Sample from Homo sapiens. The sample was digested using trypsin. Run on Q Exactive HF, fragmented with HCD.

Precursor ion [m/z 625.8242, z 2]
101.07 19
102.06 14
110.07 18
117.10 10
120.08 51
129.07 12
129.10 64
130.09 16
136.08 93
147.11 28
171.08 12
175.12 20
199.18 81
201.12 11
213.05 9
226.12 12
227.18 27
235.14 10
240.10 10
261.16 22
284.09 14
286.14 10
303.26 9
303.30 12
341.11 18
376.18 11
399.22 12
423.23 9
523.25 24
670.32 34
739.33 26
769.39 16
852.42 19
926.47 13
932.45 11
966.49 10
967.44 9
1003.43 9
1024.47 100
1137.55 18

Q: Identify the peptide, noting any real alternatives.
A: ILGDINSDFTR
Certainty: almost certain

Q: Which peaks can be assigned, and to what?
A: 175.12 is y1 | 423.23 is y3 | 739.33 is y6 | 852.42 is y7 | 967.44 is y8 | 1024.47 is y9 | 1137.55 is y10 | 227.18 is b2 | 399.22 is b4 | 199.18 is a2 | 286.14 is int LGD | 120.08 is imm F
Probably co-isolated: KIQDEQTTYVFFDNK [z=3] - 147.11 is y1 | 261.16 is y2 | 376.18 is y3 | 523.25 is y4 | 670.32 is y5 | 769.39 is y6 | 932.45 is y7